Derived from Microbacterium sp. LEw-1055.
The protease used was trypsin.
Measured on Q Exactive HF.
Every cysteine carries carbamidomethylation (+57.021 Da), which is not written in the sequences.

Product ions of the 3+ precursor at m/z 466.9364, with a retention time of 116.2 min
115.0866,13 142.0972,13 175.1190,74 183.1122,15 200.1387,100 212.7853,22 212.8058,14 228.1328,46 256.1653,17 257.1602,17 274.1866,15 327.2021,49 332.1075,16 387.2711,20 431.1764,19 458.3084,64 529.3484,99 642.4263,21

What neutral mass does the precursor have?
1397.787 Da, which is the difference m/z − 1.00728 multiplied by 3.

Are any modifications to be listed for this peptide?
Negative.

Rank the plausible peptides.
#1 NLVTDDVLAALVR (confidence 0.99)

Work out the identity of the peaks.
  175.1190 y1
  274.1866 y2
  387.2711 y3
  458.3084 y4
  529.3484 y5
  642.4263 y6
  228.1328 b2
  327.2021 b3
  257.1602 y2-NH3
  200.1387 a2
  256.1653 internal-LAA
  332.1075 internal-TDD
  431.1764 internal-VTDD